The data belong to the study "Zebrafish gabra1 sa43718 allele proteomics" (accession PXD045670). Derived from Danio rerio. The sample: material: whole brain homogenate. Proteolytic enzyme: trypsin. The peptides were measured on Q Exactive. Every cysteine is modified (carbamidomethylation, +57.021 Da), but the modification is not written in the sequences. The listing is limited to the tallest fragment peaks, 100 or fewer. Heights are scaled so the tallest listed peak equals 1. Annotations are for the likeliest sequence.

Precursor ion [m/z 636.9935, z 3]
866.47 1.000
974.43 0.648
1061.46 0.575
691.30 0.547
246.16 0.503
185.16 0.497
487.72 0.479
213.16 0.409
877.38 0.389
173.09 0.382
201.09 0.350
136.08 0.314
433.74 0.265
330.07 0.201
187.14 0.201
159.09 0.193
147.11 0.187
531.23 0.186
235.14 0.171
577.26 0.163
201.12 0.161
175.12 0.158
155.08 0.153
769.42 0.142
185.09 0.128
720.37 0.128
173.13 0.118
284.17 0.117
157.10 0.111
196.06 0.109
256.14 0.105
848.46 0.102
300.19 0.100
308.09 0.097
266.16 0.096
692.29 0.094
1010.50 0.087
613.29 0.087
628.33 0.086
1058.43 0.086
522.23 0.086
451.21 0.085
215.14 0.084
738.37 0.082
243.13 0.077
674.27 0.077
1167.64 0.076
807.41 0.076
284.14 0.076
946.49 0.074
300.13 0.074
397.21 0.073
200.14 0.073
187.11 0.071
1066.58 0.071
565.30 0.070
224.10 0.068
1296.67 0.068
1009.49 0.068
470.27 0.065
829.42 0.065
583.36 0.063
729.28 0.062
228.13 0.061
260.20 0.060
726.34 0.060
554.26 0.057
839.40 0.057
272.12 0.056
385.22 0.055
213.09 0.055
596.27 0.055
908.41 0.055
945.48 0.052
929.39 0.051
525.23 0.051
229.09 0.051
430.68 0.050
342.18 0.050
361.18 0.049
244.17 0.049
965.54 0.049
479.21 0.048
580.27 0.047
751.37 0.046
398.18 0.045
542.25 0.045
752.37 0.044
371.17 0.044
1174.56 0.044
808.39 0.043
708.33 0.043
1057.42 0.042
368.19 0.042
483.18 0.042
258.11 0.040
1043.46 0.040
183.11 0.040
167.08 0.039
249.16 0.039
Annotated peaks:
ion	m/z
y1	147.11
y2	284.17
y4	470.27
y5	583.36
y7	769.42
y7 2+	385.22
y8	866.47
y8 2+	433.74
y9	965.54
y10	1066.58
y11	1167.64
y12	1296.67
b2	201.09
b3	272.12
b7	613.29
y2-H2O	266.16
y8-H2O	848.46
b6-NH3	483.18
b7-NH3	596.27
a2	173.09
internal GGN	229.09
internal EAG	258.11
internal AGGN	300.13
internal LSV	300.19
internal GGNI	342.18
internal PGEL	397.21
Peptide matches:
#1 AEAGGNIETTVPGELSVHK: 99%
Modified residues: none
Formula: C81H133N23O30
Intensity explained: 28%
Bond coverage: 12 of 18
Protein match: NAD(P) transhydrogenase, mitochondrial isoform X1 (nnt, A0AC58I8H8)
Protein positions: 344-362
Observed mass: 1907.959 Da
Cleavage: one end was not made by the enzyme
Order taken from the database: A1-E2, G4-I7, G13-E14, S16-V17